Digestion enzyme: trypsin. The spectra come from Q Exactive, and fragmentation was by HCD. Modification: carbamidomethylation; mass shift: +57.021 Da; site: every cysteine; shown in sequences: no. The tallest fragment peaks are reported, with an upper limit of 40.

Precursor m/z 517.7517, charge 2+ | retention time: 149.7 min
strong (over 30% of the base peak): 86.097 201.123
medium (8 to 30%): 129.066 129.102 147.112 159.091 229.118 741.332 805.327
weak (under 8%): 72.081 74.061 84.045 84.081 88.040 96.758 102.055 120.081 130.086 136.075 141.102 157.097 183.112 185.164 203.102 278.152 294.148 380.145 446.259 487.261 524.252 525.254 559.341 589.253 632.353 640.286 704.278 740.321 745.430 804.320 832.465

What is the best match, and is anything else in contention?
* ECWIEAVK (0.99)

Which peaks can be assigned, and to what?
imm. L/I: 86.097
y1: 147.112
y1-H2O: 129.102
imm. W: 159.091
y1-NH3: 130.086
imm. K-NH3: 84.081
imm. V: 72.081
y6: 745.430
b4: 589.253
imm. E-H2O: 84.045
y5: 559.341
a1: 102.055
y4: 446.259

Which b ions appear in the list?
b4.

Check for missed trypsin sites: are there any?
No missed sites.

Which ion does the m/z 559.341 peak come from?
m/z 559.341 is due to y5, that is, the last 5 residues (IEAVK), charge 1+.

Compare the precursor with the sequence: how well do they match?
The calculated value is m/z 517.7524, and the resulting error is -1.4 ppm.